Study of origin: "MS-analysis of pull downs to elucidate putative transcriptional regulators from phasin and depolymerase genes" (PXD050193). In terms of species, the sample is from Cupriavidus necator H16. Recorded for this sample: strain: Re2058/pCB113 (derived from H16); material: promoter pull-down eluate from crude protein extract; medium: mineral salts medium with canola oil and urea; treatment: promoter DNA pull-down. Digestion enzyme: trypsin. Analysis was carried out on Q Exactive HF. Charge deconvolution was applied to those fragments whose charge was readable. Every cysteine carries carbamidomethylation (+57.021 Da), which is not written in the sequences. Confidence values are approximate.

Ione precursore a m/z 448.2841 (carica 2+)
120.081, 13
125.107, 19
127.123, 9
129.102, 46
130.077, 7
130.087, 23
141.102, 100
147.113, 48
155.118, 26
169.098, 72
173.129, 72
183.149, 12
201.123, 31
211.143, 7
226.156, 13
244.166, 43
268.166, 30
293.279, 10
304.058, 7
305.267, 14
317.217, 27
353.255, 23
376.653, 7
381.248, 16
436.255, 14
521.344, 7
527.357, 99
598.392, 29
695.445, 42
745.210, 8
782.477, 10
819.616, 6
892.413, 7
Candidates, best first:
1. LSPAPLGIK	99%
Mods: none
Formula: C42H74N10O11
Matched intensity: 76%
Backbone bonds with an ion: 6 of 8
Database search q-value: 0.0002
Protein: 3-hydroxyacyl-CoA dehydrogenase/enoyl-CoA hydratase family protein (H16_A0461, Q0KEG0)
Species: Cupriavidus necator
Measured neutral mass: 894.554 Da
Annotated peaks:
| m/z | ion |
|---|---|
| 129.102 | y1-H2O |
| 130.087 | y1-NH3 |
| 141.102 | internal-PA-CO |
| 147.113 | y1 |
| 169.098 | internal-PA |
| 173.129 | a2 |
| 183.149 | internal-PL-CO |
| 201.123 | b2 |
| 211.143 | internal-PL |
| 268.166 | internal-PLG |
| 317.217 | y3 |
| 381.248 | internal-PLGI |
| 436.255 | internal-PAPLG |
| 527.357 | y5 |
| 598.392 | y6 |
| 695.445 | y7 |
| 782.477 | y8 |